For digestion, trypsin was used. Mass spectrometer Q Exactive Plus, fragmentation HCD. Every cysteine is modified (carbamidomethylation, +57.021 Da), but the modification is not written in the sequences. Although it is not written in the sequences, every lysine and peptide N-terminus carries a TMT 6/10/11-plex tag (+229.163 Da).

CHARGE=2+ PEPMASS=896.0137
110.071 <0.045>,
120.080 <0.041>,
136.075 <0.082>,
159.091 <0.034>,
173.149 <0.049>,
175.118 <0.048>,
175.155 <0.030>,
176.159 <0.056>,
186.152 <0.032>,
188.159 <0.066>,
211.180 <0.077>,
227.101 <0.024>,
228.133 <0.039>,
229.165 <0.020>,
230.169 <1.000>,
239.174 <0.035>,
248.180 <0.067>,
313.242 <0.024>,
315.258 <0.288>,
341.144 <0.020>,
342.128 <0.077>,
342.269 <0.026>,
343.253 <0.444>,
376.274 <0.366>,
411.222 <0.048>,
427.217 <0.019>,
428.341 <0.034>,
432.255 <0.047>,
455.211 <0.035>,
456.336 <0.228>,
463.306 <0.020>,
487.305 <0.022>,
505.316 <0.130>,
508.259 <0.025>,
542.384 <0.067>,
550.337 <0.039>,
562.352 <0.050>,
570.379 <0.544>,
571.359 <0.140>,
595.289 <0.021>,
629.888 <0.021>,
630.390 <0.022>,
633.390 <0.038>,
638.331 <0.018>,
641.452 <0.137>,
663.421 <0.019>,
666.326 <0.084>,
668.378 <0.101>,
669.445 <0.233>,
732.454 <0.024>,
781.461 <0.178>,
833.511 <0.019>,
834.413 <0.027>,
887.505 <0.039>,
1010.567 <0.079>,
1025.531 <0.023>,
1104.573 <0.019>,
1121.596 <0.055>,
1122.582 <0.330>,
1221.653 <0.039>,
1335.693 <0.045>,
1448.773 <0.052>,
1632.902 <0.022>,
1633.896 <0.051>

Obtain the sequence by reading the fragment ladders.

The precursor appears at m/z 896.0137 with charge 2+; its neutral mass is 1790.013 Da.

y series from the C-terminal end, starting value H2O + H+ (19.018):
y1 376.274: +357.256 = K(+229.16)
y2 505.316: +129.042 = E
y3 668.378: +163.062 = Y
y4 781.461: +113.083 = L/I
y6 1025.531: +244.070 = a gap consistent with D + E, or M(+15.99) + P
y7 1122.582: +97.051 = P
y8 1221.653: +99.071 = V
y9 1335.693: +114.040 = N
y10 1448.773: +113.080 = L/I
From the final y ion to the whole peptide (MH+): 342.25 = L/I with the terminal +229.16

b series from the N-terminal end, starting value H+ (1.007):
b1 343.253: +342.246 = L/I with the terminal +229.16
b2 456.336: +113.083 = L/I
b3 570.379: +114.043 = N
b4 669.445: +99.066 = V
b 1010.567: +341.122 = an unresolved gap

The steps fix LLNVP{244.070}LYEK, where a mass stands for residues that they leave open. Leu and Ile weigh the same, so both are written L.

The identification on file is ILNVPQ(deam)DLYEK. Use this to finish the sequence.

Q(deam)D accounts for the 244.070 gap (calc. 244.070).
The peptide's calculated mass is 1790.023 Da.

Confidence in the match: 0.98
Labelled peaks:
376.274 → y1
505.316 → y2
668.378 → y3
781.461 → y4
1025.531 → y6
1122.582 → y7
1221.653 → y8
1335.693 → y9
1448.773 → y10
343.253 → b1
456.336 → b2
570.379 → b3
669.445 → b4
1010.567 → b7
487.305 → y2-18
1104.573 → y7-18
315.258 → a1
428.341 → a2
542.384 → a3
641.452 → a4
887.505 → prec-17(2+)
227.101 → int PQ(deam)
228.133 → int LN
342.128 → int PQ(deam)D
455.211 → int PQ(deam)DL
136.075 → immonium Y
230.169 → tag ion